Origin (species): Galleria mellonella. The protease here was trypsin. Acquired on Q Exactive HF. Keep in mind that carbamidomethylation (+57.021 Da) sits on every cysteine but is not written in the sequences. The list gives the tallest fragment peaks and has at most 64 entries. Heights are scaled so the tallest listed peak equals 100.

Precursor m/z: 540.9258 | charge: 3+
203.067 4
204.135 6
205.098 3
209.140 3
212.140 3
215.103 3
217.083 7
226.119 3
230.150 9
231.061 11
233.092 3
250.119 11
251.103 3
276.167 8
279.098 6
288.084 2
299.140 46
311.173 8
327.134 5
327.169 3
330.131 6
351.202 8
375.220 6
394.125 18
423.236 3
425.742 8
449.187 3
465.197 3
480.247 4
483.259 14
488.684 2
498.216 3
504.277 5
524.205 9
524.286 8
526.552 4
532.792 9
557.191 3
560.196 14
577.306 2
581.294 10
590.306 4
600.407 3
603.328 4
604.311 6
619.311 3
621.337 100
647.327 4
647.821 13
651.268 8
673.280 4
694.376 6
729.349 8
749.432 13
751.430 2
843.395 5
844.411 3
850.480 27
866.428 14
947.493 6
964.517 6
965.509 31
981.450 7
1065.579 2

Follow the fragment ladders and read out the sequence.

Neutral mass 1619.756 Da (precursor m/z 540.9258, 3+).

Series: y; read from: C-terminus; start: water plus a proton (19.018):
y? 423.236: +404.218 = an unresolved gap
y? 524.286: +101.050 = T
y? 621.337: +97.051 = P
y? 749.432: +128.095 = K
y? 850.480: +101.048 = T
y? 965.509: +115.029 = a mass that would fit D
From the final y ion to the whole peptide (MH+): 655.25 = an unresolved gap

b series, N-terminal residue first, counted from a proton (1.007):
b2 327.134: +326.127 = a mass that would fit Y + Y
b4 557.191: +230.057 = a mass that would fit D + D

Across the two ladders, b 557.191 to the complement of y 965.509: 99.07 = V

These steps get as far as {326.127}{230.057}V{115.029}TKPT{404.218}, leaving the gaps open.

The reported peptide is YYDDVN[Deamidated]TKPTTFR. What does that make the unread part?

326.127 = YY (calculated 326.127)
230.057 = DD (calculated 230.054)
115.029 = N[Deamidated] (calculated 115.027)
404.218 = TFR (calculated 404.217)
Its calculated mass is 1619.747 Da, and the precursor gives 1619.756.

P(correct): 0.99
Peak annotations: int. DD-CO = 203.067; int. TK-H2O = 212.140; int. DV = 215.103; int. N[Deamidated]T = 217.083; int. TK = 230.150; int. DD = 231.061; int. YD-CO = 251.103; int. YD = 279.098; a2 = 299.140; y5^2+ = 311.173; b2 = 327.134; int. DDV = 330.131; y6^2+ = 375.220; int. YDD = 394.125; y3 = 423.236; y7^2+ = 425.742; y8^2+ = 483.259; y4 = 524.286; y9^2+ = 532.792; b4 = 557.191; y10^2+ = 590.306; y5-H2O = 603.328; y5-NH3 = 604.311; y5 = 621.337; y11^2+ = 647.821; y12^2+ = 729.349; y6 = 749.432; y7 = 850.480; y8-H2O = 947.493; y8 = 965.509